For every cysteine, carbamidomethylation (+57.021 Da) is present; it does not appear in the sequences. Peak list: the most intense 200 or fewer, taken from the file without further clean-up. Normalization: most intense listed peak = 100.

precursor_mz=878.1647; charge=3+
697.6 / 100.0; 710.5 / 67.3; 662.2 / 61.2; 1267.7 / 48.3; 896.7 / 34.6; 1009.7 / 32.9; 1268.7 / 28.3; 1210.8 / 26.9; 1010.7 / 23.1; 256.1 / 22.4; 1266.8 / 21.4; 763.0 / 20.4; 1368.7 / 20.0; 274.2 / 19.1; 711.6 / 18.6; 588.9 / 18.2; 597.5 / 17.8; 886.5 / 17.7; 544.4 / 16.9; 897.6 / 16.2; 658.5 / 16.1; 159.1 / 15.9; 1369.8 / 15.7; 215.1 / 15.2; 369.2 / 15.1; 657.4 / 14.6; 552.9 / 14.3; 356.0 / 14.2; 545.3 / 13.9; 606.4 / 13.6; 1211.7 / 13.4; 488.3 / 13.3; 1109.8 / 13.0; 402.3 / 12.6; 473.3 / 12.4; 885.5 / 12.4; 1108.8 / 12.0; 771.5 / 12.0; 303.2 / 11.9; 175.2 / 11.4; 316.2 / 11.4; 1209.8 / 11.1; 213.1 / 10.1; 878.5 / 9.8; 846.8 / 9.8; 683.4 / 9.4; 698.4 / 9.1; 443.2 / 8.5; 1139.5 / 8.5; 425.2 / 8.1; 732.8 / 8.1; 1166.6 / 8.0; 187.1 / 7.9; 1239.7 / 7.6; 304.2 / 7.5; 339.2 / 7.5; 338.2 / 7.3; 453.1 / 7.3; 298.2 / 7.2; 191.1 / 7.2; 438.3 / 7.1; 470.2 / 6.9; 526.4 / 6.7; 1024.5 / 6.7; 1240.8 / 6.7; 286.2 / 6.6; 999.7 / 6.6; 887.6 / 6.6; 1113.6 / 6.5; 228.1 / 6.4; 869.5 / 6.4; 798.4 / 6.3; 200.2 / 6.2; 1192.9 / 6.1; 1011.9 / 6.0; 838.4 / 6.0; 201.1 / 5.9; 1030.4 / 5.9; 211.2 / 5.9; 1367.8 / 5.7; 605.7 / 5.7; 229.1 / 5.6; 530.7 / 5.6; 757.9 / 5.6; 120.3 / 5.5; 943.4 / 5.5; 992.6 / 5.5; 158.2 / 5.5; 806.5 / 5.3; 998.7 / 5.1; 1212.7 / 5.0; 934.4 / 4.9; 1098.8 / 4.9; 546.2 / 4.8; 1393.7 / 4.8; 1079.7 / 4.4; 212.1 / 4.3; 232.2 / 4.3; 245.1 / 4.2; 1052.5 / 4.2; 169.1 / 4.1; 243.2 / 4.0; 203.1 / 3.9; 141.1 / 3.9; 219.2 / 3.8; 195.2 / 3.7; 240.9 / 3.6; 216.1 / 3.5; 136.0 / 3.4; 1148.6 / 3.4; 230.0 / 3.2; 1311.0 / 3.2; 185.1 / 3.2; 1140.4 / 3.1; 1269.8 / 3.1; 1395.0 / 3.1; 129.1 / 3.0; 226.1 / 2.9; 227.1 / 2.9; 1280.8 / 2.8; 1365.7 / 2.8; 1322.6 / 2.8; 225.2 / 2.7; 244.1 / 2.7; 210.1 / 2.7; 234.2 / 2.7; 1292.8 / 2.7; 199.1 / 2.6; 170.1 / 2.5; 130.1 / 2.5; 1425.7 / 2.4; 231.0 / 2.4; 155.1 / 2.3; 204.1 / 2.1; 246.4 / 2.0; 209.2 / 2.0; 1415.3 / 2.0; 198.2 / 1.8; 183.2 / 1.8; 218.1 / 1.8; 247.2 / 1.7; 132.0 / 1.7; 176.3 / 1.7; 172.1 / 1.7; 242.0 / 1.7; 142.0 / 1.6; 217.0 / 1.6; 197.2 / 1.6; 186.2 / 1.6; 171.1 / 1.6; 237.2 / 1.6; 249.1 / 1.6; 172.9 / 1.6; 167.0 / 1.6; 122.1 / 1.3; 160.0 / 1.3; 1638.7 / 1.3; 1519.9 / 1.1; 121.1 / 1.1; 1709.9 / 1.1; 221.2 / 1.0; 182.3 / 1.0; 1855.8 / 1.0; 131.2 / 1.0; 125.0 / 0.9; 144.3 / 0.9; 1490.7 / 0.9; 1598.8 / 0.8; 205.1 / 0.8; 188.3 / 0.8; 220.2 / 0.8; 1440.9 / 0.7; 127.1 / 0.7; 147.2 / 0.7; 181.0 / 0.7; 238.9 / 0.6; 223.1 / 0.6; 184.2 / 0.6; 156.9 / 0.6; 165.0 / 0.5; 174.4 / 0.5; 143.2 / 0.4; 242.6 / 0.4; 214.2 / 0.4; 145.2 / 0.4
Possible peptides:
#1 AFHAVRPLSVDEAMVLWPLLVLR | near certain, 99%
Calculated monoisotopic mass: 2631.4723 Da
Error: -0.0 ppm
Share of listed intensity explained: 35%
Cleavages seen: 11 of 22
Protein match: Aminotransferase class-III (MSMEG_5211, A0R2R8)
Protein positions: 285-307
Protein's organism: Mycolicibacterium smegmatis
Observed mass: 2631.472 Da
Fragment annotation:
mz,ion
120.3,imm. F
159.1,imm. W
175.2,y1
191.1,a2
219.2,b2
338.2,b3-H2O
356.0,y6²⁺ or b3
369.2,y3-H2O
526.4,b5
597.5,b11²⁺
662.2,b12²⁺
697.6,b13²⁺
710.5,y6
711.6,y6+i
763.0,b14²⁺
896.7,y7
897.6,y7+i
992.6,y8-NH3
1009.7,y8
1108.8,y9
1139.5,y20²⁺
1239.7,y10
1240.8,y10+i
1311.0,y11
1322.6,b12
1393.7,b13

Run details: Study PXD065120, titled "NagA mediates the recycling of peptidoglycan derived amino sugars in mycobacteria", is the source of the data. The sample was taken from Mycolicibacterium smegmatis. The enzyme used for digestion was trypsin. The spectra were recorded on Orbitrap Fusion. Fragments were measured at unit resolution, so match them within 0.5 m/z.